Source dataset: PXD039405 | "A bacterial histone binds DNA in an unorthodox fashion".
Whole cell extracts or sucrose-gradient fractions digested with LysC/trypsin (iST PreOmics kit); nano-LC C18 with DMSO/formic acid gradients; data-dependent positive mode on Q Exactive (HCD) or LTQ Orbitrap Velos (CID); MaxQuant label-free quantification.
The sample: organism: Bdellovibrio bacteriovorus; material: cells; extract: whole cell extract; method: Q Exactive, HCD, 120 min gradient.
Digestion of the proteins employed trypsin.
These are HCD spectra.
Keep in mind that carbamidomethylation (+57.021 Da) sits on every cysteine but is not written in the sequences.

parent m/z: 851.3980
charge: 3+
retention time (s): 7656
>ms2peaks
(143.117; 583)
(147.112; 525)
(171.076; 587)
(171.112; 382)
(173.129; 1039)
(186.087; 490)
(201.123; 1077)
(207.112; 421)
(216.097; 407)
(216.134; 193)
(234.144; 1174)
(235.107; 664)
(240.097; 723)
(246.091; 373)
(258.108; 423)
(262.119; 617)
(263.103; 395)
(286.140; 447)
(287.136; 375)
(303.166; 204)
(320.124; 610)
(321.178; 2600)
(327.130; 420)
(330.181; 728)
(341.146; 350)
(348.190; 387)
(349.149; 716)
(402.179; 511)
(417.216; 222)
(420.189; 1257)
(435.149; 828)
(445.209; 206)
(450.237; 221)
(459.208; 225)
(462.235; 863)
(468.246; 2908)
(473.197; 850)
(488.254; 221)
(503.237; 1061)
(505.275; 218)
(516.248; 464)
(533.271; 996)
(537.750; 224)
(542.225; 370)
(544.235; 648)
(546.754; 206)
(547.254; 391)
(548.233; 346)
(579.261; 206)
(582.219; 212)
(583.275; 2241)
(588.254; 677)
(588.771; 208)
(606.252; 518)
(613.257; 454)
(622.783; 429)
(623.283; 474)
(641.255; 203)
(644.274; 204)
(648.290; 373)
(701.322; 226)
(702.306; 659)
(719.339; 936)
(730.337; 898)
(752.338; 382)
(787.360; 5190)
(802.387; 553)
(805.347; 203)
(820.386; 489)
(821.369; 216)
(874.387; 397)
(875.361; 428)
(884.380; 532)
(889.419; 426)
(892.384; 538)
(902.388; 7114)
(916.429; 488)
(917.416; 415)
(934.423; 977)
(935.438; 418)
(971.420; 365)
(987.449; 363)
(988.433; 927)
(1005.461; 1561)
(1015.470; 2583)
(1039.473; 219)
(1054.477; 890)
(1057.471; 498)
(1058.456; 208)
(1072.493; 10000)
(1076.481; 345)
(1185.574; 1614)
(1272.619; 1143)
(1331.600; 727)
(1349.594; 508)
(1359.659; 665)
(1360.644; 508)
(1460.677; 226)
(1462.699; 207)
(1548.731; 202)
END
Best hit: ISFNAGETNASTSSLGIDGFDFSSK - 0.99
PTMs: none | Chemical formula: C110H166N28O42 | Mass error: +0.3 ppm | Explained intensity: 78% | Source protein: Flagellin (fliC2, Q6H8R6) | Position in protein: 160-184 | Taxon: Bdellovibrio bacteriovorus | Order taken from the database: I1-S2, G6-E7
Fragment assignments:
- 147.112: y1 +K
- 234.144: y2 +S
- 321.178: y3 +S
- 468.246: y4 +F
- 583.275: y5 +D
- 730.337: y6 +F
- 787.360: y7 +G
- 902.388: y8 +D
- 1015.470: y9 +I
- 1072.493: y10 +G
- 1185.574: y11 +L
- 1272.619: y12 +S
- 1359.659: y13 +S
- 1460.677: y14 +T
- 917.416: y18²⁺
- 201.123: b2 +IS
- 348.190: b3 +F
- 462.235: b4 +N
- 533.271: b5 +A
- 719.339: b7 +GE
- 820.386: b8 +T
- 934.423: b9 +N
- 1005.461: b10 +A
- 216.134: y2-H2O
- 303.166: y3-H2O
- 450.237: y4-H2O
- 884.380: y8-H2O
- 1054.477: y10-H2O
- 330.181: b3-H2O
- 445.209: b4-NH3
- 516.248: b5-NH3
- 701.322: b7-H2O
- 702.306: b7-NH3
- 987.449: b10-H2O
- 988.433: b10-NH3
- 1349.594: b14-H2O
- 1462.699: b15-H2O
- 173.129: a2
- 505.275: a5
- 143.117: LG-CO internal
- 171.112: LG internal
- 186.087: NA internal
- 207.112: SF-CO internal
- 216.097: TN internal
- 235.107: SF internal
- 240.097: AGE-H2O internal
- 258.108: AGE internal
- 262.119: FN internal
- 263.103: FD internal
- 286.140: GID internal
- 287.136: TNA internal
- 320.124: DGF internal
- 349.149: SFN internal
- 420.189: SFNA internal
- 435.149: DGFD internal